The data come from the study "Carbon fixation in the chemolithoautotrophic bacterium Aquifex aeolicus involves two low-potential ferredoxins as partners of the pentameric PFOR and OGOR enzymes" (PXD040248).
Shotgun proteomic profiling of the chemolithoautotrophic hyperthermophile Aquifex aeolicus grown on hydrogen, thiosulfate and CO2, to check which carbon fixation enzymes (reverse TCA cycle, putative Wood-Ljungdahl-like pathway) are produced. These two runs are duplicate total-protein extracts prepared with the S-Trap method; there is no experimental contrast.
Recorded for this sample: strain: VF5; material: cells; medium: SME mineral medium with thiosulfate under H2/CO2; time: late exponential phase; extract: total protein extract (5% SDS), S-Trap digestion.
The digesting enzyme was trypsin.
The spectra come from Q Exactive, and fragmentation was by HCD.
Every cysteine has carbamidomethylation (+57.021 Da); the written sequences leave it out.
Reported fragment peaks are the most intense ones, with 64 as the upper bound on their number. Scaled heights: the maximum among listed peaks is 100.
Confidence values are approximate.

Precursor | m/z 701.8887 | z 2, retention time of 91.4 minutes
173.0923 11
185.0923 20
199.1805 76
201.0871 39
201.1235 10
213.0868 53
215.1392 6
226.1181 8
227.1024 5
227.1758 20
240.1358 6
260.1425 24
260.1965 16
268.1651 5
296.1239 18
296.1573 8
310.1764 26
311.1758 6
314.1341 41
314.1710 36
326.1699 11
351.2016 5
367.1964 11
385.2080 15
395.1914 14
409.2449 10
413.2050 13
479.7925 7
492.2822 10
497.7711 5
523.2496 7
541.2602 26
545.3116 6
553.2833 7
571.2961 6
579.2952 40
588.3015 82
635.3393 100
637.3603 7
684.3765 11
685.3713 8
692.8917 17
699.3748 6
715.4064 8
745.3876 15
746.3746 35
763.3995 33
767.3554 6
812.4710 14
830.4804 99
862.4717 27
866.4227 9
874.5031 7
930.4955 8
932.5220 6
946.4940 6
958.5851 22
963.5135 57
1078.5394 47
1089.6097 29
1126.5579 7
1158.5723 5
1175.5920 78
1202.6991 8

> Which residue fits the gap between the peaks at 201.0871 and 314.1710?
The observed gap, 113.0839, agrees with the residue mass of leucine or isoleucine (L/I), 113.0841.

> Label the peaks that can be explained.
m/z 173.0923: a2
m/z 201.0871: b2
m/z 260.1965: y2
m/z 296.1573: b3-H2O
m/z 314.1710: b3
m/z 479.7925: y8(2+)
m/z 492.2822: y4
m/z 497.7711: b9-H2O(2+)
m/z 545.3116: y9(2+)
m/z 684.3765: int. PQLTML
m/z 692.8917: prec-H2O(2+)
m/z 812.4710: y7-H2O
m/z 830.4804: y7
m/z 1089.6097: y9
m/z 1126.5579: b10-NH3
m/z 1202.6991: y10

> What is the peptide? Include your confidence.
1) EAIMKPQLTMLK, probability 90%

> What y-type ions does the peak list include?
y2, y4, y7, y8, y9 and y10.

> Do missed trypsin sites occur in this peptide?
None.